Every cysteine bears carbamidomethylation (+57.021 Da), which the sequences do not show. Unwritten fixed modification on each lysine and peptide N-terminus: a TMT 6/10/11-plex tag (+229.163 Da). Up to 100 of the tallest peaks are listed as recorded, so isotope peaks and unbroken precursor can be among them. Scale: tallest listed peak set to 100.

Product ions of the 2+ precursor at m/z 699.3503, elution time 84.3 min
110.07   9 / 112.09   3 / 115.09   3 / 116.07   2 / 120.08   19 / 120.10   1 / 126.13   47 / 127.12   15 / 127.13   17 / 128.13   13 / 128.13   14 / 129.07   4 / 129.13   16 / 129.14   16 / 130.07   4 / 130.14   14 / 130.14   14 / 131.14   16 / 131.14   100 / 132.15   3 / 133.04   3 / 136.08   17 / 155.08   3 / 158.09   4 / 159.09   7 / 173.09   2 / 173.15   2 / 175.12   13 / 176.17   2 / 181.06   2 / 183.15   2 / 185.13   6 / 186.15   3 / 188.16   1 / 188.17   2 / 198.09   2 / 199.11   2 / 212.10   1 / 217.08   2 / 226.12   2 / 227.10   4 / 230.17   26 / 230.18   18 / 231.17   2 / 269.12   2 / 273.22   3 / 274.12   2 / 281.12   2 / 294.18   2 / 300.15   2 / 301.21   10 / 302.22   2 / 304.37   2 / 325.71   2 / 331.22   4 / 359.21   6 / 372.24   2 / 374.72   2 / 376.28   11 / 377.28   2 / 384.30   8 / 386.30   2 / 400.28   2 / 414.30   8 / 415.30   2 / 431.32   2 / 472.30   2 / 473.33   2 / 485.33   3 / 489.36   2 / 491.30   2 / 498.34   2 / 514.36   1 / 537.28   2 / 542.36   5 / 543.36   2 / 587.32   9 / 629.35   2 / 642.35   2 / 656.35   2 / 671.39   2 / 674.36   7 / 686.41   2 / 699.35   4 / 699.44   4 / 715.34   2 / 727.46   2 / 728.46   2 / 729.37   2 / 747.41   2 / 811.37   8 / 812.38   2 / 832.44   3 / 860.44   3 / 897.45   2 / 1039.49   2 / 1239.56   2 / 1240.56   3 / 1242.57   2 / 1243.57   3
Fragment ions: 175.12 (y1 +R); 811.37 (y6); 1039.49 (y8 +ID); 359.21 (b1 +E); 472.30 (b2 +I); 587.32 (b3 +D); 674.36 (b4 +S); 860.44 (b5 +W); 158.09 (y1-NH3); 656.35 (b4-H2O); 331.22 (a1); 832.44 (a5); 699.35 (parent++); 112.09 (imm. R-NH3); 120.08 (imm. F); 159.09 (imm. W); 230.17 (intact tag); 126.13 (tag reporter); 127.12 (tag reporter); 127.13 (tag reporter); 128.13 (tag reporter); 128.13 (tag reporter); 129.13 (tag reporter); 129.14 (tag reporter); 130.14 (tag reporter); 130.14 (tag reporter); 131.14 (tag reporter); 131.14 (tag reporter); 132.15 (tag reporter isotope); 231.17 (intact tag isotope); 812.38 (y6 isotope)
First choice: EIDSWFSER, confident, 99%
Elemental formula: C60[13C]4H93N14[15N]O20
Calculated mass: 1396.6826 Da
Mass error: +2.5 ppm
Bond coverage: 6 of 8
Residues whose order the peaks leave open: F6-E8

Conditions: Sample from Homo sapiens. Experimental condition: run type: fraction series; material: cells; fraction: 3. The proteins were cleaved with trypsin. Fragmentation by HCD; spectra measured on Q Exactive HF.